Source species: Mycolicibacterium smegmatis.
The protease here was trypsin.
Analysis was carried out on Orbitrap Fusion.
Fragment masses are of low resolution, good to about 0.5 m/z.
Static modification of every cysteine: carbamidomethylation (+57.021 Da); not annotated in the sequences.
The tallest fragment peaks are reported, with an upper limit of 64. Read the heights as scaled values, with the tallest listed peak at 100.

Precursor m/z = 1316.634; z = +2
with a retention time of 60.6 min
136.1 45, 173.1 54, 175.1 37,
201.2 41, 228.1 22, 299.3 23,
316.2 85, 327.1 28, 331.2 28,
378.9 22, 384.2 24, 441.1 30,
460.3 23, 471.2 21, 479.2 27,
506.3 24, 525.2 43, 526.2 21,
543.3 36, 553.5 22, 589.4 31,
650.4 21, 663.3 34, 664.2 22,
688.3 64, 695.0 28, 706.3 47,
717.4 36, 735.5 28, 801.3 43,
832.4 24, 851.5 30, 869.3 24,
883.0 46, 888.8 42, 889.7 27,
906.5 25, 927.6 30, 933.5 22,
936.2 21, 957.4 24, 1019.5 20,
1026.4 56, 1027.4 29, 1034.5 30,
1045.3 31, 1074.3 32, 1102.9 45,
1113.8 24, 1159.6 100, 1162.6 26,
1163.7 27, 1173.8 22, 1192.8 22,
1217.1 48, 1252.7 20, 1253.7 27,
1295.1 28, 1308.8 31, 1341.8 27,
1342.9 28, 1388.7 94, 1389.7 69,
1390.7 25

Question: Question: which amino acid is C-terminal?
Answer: The residue is lysine (K).

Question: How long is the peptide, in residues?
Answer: Residue count: 23.

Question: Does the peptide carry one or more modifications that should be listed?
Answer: Modifications to report: none.

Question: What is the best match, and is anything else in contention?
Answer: TVDIGGYYYPDPEKTSEVMRPSK
Confidence: 99%

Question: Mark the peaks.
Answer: y3 +PSK = 331.2; y6 +VMR = 717.4; y8 +SE = 933.5; y9 +T = 1034.5; y10 +K = 1162.6; y12 +PE = 1388.7; y12²⁺ = 695.0; y14²⁺ +PD = 801.3; y18²⁺ = 1074.3; y19²⁺ +G = 1102.9; y21²⁺ +DI = 1217.1; b2 +TV = 201.2; b3 +D = 316.2; b6 +IGG = 543.3; b7 +Y = 706.3; b8 +Y = 869.3; b6-H2O = 525.2; b7-H2O = 688.3; b8-H2O = 851.5; a2 = 173.1; imm(Y) = 136.1; y12 13C = 1389.7

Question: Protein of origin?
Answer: Isocitrate dehydrogenase [NADP] (MSMEG_1654, A0QSZ3), residues 712 to 734.

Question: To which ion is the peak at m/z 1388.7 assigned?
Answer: The signal at m/z 1388.7 is annotated y12: the last 12 residues (PEKTSEVMRPSK), charge 1+.

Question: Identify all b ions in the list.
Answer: b2, b3, b6, b7 and b8.

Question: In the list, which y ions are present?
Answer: y3, y6, y8, y9, y10, y12, y14, y18, y19 and y21.